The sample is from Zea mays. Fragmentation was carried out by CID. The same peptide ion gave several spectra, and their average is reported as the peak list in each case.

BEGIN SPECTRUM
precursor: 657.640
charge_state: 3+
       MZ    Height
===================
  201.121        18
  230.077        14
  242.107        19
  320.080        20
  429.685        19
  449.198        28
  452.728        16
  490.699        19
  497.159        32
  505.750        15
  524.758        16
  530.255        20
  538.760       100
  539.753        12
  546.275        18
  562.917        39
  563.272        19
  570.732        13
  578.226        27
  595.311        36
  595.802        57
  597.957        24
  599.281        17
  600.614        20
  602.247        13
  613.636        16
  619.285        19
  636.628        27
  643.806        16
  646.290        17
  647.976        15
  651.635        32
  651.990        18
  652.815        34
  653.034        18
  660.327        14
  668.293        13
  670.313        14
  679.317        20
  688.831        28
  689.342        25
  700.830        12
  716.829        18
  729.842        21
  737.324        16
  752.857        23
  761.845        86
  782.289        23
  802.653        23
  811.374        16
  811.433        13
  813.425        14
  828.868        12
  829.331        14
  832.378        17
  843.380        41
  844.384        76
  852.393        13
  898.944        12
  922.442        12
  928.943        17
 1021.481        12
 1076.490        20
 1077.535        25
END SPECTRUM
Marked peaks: 242.107 = int(GPS); 449.198 = b_4; 452.728 = y_8-18(2+); 497.159 = int(YM[+15.9949]AD); 530.255 = y_10-17(2+); 538.760 = y_10(2+); 546.275 = y_4; 578.226 = b_5-18; 595.311 = y_11(2+); 619.285 = y_17(3+); 643.806 = y_12-18(2+); 651.635 = precursor-18(3+); 652.815 = y_12(2+); 679.317 = y_13-18(2+); 729.842 = y_14-64(2+); 752.857 = y_14-18(2+); 761.845 = y_14(2+); 782.289 = b_7; 811.374 = y_15-64(2+); 843.380 = y_15(2+); 922.442 = y_8; 1076.490 = y_10
ID: N[+0.9840]GIYM[+15.9949]ADIGPSFAAHAYR - high
Modified residues: deamidation on N1 and oxidation on M5; Calculated monoisotopic mass: 1969.8992 Da; Share of listed intensity explained: 44%; Backbone bonds with an ion: 8 of 17; Stretches of unproven order: G2-I3, M5-A6, G9-P10, S11-A14, H15-R18